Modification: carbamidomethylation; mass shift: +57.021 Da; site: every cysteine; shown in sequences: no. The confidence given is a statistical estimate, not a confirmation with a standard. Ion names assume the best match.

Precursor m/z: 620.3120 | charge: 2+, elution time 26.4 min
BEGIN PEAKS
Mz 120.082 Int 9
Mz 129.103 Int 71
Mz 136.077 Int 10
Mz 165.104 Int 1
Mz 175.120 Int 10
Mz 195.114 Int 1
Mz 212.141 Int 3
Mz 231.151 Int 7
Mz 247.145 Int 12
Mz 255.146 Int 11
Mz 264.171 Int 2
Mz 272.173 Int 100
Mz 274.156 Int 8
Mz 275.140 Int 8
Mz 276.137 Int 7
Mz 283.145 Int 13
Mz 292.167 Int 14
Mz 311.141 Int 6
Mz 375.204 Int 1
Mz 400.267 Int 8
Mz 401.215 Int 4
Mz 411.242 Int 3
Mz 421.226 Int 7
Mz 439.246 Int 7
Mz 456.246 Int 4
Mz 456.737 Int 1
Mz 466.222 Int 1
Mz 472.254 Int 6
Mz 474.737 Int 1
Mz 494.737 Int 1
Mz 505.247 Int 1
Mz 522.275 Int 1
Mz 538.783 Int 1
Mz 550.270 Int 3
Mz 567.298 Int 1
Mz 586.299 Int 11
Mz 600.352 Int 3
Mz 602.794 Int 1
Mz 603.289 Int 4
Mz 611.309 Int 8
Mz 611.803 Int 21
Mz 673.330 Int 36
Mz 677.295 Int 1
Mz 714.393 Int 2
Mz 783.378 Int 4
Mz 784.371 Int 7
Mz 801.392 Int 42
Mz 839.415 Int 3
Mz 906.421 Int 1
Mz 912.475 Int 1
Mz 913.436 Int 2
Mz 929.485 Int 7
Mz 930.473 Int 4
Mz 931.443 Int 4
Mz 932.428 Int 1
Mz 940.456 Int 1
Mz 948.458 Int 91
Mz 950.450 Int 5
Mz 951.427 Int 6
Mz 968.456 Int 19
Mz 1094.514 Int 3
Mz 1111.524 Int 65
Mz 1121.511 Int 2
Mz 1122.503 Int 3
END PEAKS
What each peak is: y1 (175.12) | y2 (272.17) | y3 (401.22) | y4 (472.25) | y5 (586.30) | y6 (673.33) | y7 (801.39) | y8 (948.46) | y8++ (474.74) | y9 (1111.52) | b2 (292.17) | b4 (567.30) | b7 (839.42) | b8 (968.46) | y2-NH3 (255.15) | y7-H2O (783.38) | y7-NH3 (784.37) | y8-NH3 (931.44) | y8-NH3++ (466.22) | b2-H2O (274.16) | b2-NH3 (275.14) | b3-H2O (421.23) | b4-NH3 (550.27) | b8-H2O (950.45) | b8-NH3 (951.43) | a2 (264.17) | a3 (411.24) | a8 (940.46) | parent-H2O++ (611.31) | parent-NH3++ (611.80) | int(FQ) (276.14) | int(YF-CO) (283.15) | int(YF) (311.14) | immonium F (120.08) | immonium Y (136.08)
Sequence: KYFQSNAEPR
Reliability: 0.99
Formula: C55H82N16O17
Monoisotopic mass: 1238.6044 Da
Error: +4.1 ppm
Bond coverage: 9 of 9
Source protein: Non-structural maintenance of chromosomes element 1 homolog (NSMCE1, Q8WV22)
Location: 218-227
Measured neutral mass: 1238.609 Da

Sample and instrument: Species: Homo sapiens. Ion dissociation was performed by HCD.